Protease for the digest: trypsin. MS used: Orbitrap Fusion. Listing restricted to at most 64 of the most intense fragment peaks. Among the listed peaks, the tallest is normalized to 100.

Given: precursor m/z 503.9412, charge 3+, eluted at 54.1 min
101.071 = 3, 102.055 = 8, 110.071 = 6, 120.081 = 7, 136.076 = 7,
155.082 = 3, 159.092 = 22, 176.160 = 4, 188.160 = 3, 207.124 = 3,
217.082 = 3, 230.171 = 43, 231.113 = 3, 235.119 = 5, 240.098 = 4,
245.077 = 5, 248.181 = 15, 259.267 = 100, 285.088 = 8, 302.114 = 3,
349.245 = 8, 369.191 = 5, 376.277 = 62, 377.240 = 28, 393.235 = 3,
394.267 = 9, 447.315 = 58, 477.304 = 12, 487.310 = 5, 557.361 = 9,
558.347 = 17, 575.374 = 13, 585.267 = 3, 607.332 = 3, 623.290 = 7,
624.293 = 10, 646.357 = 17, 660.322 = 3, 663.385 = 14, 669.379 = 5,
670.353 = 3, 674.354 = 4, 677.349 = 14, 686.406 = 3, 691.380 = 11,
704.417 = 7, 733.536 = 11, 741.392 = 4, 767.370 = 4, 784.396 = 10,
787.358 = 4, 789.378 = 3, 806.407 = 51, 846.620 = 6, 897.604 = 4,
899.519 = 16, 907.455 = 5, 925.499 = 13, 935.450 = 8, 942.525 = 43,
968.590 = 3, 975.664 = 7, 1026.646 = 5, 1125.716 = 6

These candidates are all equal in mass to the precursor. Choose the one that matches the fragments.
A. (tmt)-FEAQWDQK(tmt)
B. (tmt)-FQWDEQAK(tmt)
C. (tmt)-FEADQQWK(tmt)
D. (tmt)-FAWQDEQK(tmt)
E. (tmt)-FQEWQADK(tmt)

Best fit: B
b and y ions matched: 2 for A, 8 for B, 2 for C, 2 for D and 2 for E.

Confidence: 0.99
Identified fragments: 101.071 [Imm-Q], 102.055 [Imm-E], 120.081 [Imm-F], 159.092 [Imm-W], 217.082 [internal-DE-CO], 230.171 [cleaved tag], 245.077 [internal-DE], 302.114 [internal-WD], 349.245 [a1], 376.277 [y1], 377.240 [b1], 447.315 [y2], 477.304 [a2], 557.361 [y3-H2O], 558.347 [y3-NH3], 575.374 [y3], 663.385 [a3], 674.354 [b3-NH3], 686.406 [y4-H2O], 691.380 [b3], 704.417 [y4], 789.378 [b4-NH3], 806.407 [b4], 907.455 [a5], 935.450 [b5]